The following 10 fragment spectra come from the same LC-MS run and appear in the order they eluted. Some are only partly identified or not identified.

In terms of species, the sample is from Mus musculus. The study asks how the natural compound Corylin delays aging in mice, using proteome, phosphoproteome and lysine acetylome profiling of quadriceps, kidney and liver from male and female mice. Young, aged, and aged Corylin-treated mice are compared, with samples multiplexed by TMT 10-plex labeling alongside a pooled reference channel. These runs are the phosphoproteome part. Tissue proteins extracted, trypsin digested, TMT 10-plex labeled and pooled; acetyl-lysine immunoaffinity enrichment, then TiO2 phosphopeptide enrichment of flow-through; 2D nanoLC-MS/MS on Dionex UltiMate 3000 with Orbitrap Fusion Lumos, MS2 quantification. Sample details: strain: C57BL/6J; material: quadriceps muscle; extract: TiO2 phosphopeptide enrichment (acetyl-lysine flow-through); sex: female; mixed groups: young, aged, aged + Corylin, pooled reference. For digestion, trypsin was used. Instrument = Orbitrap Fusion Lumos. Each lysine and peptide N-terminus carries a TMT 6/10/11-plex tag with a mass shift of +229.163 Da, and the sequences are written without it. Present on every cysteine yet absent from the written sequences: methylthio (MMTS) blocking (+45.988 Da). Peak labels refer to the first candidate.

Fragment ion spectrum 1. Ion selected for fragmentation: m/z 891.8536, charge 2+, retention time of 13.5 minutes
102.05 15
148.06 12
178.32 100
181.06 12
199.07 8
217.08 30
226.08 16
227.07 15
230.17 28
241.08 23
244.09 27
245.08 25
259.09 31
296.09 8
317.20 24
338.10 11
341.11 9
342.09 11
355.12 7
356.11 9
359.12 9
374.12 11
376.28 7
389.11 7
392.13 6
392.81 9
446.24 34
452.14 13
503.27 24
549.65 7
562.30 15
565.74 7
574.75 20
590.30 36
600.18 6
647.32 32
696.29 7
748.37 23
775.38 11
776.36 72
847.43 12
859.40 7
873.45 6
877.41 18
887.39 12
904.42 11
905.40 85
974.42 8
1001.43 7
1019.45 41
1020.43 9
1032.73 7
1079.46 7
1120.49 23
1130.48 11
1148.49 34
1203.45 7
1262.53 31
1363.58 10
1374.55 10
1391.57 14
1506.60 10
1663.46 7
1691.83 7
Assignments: 102.05: E immonium; 148.06: y1; 217.08: ED-CO internal; 226.08: EN-H2O internal; 227.07: ED-H2O internal; 230.17: whole tag; 244.09: EN internal; 245.08: ED internal; 259.09: y2-H2O; 317.20: b1; 341.11: NED-H2O internal; 359.12: NED internal; 374.12: y3-H2O; 392.13: y3; 446.24: b2; 503.27: b3; 562.30: a4; 590.30: b4; 647.32: b5; 748.37: a6; 776.36: b6; 877.41: a7; 887.39: b7-H2O; 905.40: b7; 1001.43: b8-H2O; 1019.45: b8; 1120.49: a9; 1130.48: b9-H2O; 1148.49: b9; 1262.53: b10; 1363.58: a11; 1374.55: b11-NH3; 1391.57: b11; 1506.60: b12
Proposed sequence: SEGSGQ[+0.9840]ENENEDEE, probability 0.80; else SEGSGQEN[+0.9840]ENEDEE, probability 0.20
Taxon: Mus musculus

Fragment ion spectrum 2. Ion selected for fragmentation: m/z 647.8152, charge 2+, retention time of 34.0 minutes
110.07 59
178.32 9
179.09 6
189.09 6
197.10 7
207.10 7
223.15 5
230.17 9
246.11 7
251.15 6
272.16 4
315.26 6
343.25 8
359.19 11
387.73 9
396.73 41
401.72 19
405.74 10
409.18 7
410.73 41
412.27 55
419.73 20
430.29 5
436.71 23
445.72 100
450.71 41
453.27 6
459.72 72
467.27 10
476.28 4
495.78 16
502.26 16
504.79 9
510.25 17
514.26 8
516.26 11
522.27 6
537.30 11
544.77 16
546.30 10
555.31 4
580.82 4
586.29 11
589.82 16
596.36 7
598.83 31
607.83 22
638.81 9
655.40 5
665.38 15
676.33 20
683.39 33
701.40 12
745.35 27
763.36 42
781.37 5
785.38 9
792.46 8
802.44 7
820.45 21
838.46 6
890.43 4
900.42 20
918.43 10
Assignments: 110.07: H immonium; 189.09: y2-H2O; 207.10: y2; 223.15: HI-CO internal; 230.17: whole tag; 246.11: y3-H2O; 251.15: HI internal; 272.16: IGT internal; 315.26: a1; 343.25: b1; 359.19: y4-H2O; 409.18: PSSH internal; 410.73: b6-H3PO4^2+; 412.27: b2-H3PO4; 450.71: b6-H2O^2+; 459.72: b6^2+; 467.27: b7-H3PO4^2+; 495.78: b8-H3PO4^2+; 510.25: b2; 514.26: y5; 516.26: b7^2+; 522.27: PSSHI internal; 544.77: b8^2+; 546.30: b9-H3PO4^2+; 586.29: b9-H2O^2+; 596.36: b4-H3PO4; 598.83: parent-H3PO4^2+; 638.81: parent-H2O^2+; 676.33: b4-H2O; 683.39: b5-H3PO4; 763.36: b5-H2O; 781.37: b5; 785.38: y8; 820.45: b6-H3PO4; 890.43: a6; 900.42: b6-H2O; 918.43: b6
Proposed sequence: LS[+79.9663]PSSHIGTS, probability 0.99
Elemental formula: C49[13C]4H89N13[15N]O21P | Mass error: -0.8 ppm | Intensity explained: 61% | Taxon: Mus musculus

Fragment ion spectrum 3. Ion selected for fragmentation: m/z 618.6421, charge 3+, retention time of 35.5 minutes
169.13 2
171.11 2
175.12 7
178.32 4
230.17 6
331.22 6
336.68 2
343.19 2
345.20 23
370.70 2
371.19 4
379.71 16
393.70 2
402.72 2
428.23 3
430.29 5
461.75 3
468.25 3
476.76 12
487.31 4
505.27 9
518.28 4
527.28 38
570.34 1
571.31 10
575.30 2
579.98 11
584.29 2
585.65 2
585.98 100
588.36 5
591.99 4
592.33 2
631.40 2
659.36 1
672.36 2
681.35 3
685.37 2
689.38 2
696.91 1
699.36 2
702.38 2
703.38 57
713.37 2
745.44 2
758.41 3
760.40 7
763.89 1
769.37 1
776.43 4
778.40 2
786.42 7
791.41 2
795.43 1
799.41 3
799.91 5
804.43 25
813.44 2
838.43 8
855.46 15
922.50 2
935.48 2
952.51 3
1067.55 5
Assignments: 175.12: y1; 230.17: whole tag; 331.22: b1; 336.68: y6-NH3^2+; 345.20: y6^2+; 379.71: y7-H3PO4^2+; 428.23: y8-H3PO4^2+; 430.29: b2; 476.76: y9-H3PO4^2+; 487.31: b3; 518.28: y4-NH3; 527.28: y10-H3PO4^2+; 570.34: b4-H2O; 575.30: y5-NH3; 588.36: b4; 592.33: y5; 672.36: y6-NH3; 685.37: b5-NH3; 689.38: y6; 758.41: y7-H3PO4; 786.42: b6-NH3; 855.46: y8-H3PO4; 952.51: y9-H3PO4
Proposed sequence: TVGTNTPPS[+79.9663]PGFGRR via the M+1 peak, probability 0.80

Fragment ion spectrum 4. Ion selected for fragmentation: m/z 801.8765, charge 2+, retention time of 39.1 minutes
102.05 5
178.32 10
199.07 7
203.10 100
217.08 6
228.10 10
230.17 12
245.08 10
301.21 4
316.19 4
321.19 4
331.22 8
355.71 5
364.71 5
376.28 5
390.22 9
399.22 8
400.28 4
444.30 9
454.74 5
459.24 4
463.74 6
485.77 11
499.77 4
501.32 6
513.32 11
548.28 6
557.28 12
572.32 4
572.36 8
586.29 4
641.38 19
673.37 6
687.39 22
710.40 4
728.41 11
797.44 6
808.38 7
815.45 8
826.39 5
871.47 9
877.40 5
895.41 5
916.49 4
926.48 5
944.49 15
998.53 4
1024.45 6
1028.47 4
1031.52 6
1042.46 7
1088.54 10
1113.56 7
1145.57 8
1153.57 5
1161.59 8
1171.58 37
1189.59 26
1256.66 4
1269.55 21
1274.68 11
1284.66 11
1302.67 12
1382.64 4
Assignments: 102.05: E immonium; 199.07: SE-H2O internal; 203.10: y2; 217.08: SE internal; 230.17: whole tag; 316.19: y3; 331.22: b1; 399.22: y4-H2O; 444.30: b2; 513.32: b3-H3PO4; 641.38: b4-H3PO4; 728.41: b5-H3PO4; 808.38: b5-H2O; 815.45: b6-H3PO4; 826.39: b5; 895.41: b6-H2O; 944.49: b7-H3PO4; 1024.45: b7-H2O; 1031.52: b8-H3PO4; 1042.46: b7; 1088.54: b9-H3PO4; 1189.59: b10-H3PO4; 1269.55: b10-H2O; 1302.67: b11-H3PO4; 1382.64: b11-H2O
Proposed sequence: TLS[+79.9663]QSSESGTLPS, probability 0.99
Elemental formula: C60[13C]4H109N15[15N]O29P | Mass error: -0.3 ppm | Intensity explained: 52% | Taxon: Mus musculus

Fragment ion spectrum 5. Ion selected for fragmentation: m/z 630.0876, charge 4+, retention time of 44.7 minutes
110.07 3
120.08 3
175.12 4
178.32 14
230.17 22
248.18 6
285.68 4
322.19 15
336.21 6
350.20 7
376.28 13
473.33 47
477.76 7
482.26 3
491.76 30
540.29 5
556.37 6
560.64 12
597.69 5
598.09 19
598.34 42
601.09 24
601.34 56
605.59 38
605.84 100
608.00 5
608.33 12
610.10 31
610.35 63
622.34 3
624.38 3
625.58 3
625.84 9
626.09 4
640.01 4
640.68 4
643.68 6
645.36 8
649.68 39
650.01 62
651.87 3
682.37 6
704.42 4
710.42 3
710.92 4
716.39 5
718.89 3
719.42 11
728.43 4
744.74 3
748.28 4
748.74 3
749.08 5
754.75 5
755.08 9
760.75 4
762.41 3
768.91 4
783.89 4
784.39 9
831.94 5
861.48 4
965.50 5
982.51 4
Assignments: 120.08: F immonium; 230.17: whole tag; 285.68: b3^2+; 350.20: b4^2+; 376.28: y1; 473.33: y2; 491.76: b7^2+; 540.29: b8^2+; 556.37: y3-H3PO4; 560.64: b13^3+; 601.34: PLFSR internal; 605.59: parent-H3PO4^4+; 605.84: parent-H3PO4^4+ 13C; 625.58: parent-H2O^4+; 625.84: parent-NH3^4+; 626.09: parent-NH3^4+ 13C; 645.36: b10^2+; 682.37: b4-NH3; 718.89: b11^2+; 719.42: y11-H3PO4^2+; 762.41: b12^2+; 831.94: b13-NH3^2+; 982.51: b7
Proposed sequence: SPREPGEPPLFSRPST[+79.9663]PK, probability 0.85; else SPREPGEPPLFSRPS[+79.9663]TPK, probability 0.10; else SPREPGEPPLFS[+79.9663]RPSTPK, probability 0.05
Elemental formula: C104[13C]8H180N27[15N]2O34P | Mass error: +0.7 ppm | Intensity explained: 46% | Taxon: Mus musculus

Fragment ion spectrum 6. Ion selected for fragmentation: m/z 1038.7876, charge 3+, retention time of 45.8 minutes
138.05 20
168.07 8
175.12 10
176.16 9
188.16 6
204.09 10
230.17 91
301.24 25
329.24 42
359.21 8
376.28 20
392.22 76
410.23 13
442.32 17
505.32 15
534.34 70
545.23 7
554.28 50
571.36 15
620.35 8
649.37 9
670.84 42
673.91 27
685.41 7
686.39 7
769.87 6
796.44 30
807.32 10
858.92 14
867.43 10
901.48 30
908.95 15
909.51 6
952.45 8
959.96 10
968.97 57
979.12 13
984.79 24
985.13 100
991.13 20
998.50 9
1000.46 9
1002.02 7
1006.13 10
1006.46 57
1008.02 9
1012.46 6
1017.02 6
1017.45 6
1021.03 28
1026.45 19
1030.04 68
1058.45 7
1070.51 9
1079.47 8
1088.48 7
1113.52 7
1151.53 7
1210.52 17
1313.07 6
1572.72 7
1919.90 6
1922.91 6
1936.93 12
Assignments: 230.17: whole tag; 301.24: a1; 329.24: b1; 376.28: y1; 442.32: b2; 534.34: y3; 571.36: b3; 649.37: y4; 685.41: b4; 796.44: y5; 901.48: b6; 1006.13: parent-H3PO4^3+; 1058.45: y17-H3PO4^2+
Proposed sequence: VIENTDGSEEEM[+15.9949]DARDS[+79.9663]DFN[+0.9840]GTK, probability 0.75

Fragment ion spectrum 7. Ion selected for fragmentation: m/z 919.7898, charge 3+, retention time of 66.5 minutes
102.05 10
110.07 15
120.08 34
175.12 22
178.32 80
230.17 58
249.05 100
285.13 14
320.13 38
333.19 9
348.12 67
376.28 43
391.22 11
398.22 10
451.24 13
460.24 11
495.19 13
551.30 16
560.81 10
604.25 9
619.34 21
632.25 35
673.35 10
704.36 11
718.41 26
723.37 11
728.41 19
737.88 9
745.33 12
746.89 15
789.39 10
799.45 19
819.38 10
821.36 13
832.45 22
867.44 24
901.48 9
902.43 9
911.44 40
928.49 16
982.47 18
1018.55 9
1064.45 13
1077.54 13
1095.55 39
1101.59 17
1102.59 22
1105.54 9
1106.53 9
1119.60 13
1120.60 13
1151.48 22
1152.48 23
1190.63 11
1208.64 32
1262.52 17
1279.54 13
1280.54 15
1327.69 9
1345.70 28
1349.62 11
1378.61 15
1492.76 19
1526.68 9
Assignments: 102.05: E immonium; 120.08: F immonium; 175.12: y1; 230.17: whole tag; 619.34: b3; 718.41: b4; 821.36: y7; 832.45: b5; 901.48: b6-H2O; 1018.55: b7; 1064.45: y9; 1101.59: b8-H2O; 1102.59: b8-H2O 13C; 1119.60: b8; 1120.60: b8 13C; 1151.48: y10; 1152.48: y10 13C; 1262.52: y11-NH3; 1279.54: y11; 1280.54: y11 13C; 1378.61: y12
Proposed sequence: FQNVNSVTLFVQSNQ[+0.9840]GEEETTR, probability 0.75; else FQNVNSVTLFVQSN[+0.9840]QGEEETTR, probability 0.20
Taxon: Mus musculus

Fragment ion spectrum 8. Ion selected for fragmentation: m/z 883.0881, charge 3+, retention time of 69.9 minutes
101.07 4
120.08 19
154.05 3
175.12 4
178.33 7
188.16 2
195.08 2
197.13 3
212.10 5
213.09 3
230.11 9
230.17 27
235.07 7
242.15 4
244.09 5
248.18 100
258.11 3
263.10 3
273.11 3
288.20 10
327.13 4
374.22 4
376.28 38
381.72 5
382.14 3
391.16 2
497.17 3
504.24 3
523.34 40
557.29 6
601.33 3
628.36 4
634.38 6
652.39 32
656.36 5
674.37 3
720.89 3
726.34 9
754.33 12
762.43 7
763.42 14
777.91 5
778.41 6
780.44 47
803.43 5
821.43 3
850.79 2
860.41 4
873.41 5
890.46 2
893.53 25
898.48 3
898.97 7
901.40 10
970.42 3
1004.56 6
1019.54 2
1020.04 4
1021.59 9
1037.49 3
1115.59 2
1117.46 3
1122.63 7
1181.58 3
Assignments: 101.07: Q immonium; 120.08: F immonium; 212.10: QT-H2O internal; 230.11: QT internal; 230.17: whole tag; 235.07: SM[+15.9949] internal; 242.15: QI internal; 244.09: DQ internal; 258.11: QE internal; 263.10: FD internal; 374.22: b2; 376.28: y1; 381.72: y4-H2O^2+; 382.14: FSM[+15.9949] internal; 391.16: FDQ internal; 497.17: SM[+15.9949]FD internal; 523.34: y2; 557.29: b4-H3PO4; 634.38: y3-H2O; 652.39: y3; 656.36: b5-H3PO4; 726.34: a5; 754.33: b5; 762.43: y4-H2O; 763.42: y4-NH3; 780.44: y4; 803.43: b6-H3PO4; 873.41: a6; 890.46: b7-H3PO4; 893.53: y5; 901.40: b6; 970.42: b7-H2O; 1004.56: y6-NH3; 1021.59: y6; 1037.49: b8-H3PO4; 1117.46: b8-H2O; 1122.63: y7
Proposed sequence: GSS[+79.9663]NVFSM[+15.9949]FDQTQIQEFK, probability 0.95
Elemental formula: C108[13C]8H178N25[15N]2O39PS | Mass error: -0.7 ppm | Intensity explained: 67% | Taxon: Mus musculus

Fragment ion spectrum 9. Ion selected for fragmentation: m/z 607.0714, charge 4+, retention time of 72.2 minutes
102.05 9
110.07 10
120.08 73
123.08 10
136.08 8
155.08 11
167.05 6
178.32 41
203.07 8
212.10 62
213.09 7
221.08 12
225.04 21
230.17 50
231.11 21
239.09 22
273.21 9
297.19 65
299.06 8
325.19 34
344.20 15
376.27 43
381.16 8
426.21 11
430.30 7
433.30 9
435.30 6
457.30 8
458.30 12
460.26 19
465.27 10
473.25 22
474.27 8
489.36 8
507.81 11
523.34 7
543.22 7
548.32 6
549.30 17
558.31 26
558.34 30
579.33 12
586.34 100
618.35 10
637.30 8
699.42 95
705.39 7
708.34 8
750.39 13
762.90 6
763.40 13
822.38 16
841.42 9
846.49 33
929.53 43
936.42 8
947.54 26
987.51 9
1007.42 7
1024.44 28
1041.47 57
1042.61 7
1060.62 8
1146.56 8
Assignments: 102.05: E immonium; 120.08: F immonium; 203.07: y2-NH3; 212.10: PGG internal; 230.17: whole tag; 325.19: LPGG internal; 426.21: PGRD internal; 473.25: b3; 558.34: a4; 586.34: b4; 637.30: PGRDPN internal; 699.42: b5; 846.49: b6; 929.53: b7-H2O; 947.54: b7; 1024.44: y10-NH3; 1041.47: y10; 1042.61: b8-H2O; 1060.62: b8
Proposed sequence: GEGILFTLPGGIPGRDPNANNS, probability 0.90
Elemental formula: C103[13C]4H170N29[15N]O34 | Mass error: -1.5 ppm | Intensity explained: 54%

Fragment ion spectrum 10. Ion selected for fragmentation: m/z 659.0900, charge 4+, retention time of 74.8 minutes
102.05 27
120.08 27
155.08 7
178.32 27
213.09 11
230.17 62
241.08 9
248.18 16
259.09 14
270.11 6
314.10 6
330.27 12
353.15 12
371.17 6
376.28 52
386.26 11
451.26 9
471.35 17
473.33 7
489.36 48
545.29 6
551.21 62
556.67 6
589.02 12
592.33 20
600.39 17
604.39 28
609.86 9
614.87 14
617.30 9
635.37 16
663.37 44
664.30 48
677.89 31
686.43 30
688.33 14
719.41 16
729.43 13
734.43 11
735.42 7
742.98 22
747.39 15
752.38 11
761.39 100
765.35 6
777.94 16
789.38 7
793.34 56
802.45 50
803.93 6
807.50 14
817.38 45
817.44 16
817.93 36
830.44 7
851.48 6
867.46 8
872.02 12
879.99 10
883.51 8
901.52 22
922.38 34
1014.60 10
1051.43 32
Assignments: 102.05: E immonium; 230.17: whole tag; 241.08: EE-H2O internal; 259.09: EE internal; 376.28: y1; 471.35: y2-H2O; 489.36: y2; 551.21: b3; 600.39: ELK internal; 604.39: y3; 664.30: b4; 729.43: EELK internal; 761.39: b9^2+; 765.35: a5; 793.34: b5; 922.38: b6; 1051.43: b7
Proposed sequence: CGDLEEELKNVT[+79.9663]NN[+0.9840]LK, probability 0.80; else CGDLEEELKNVT[+79.9663]NNLK via the M+1 peak, probability 0.05
Taxon: Mus musculus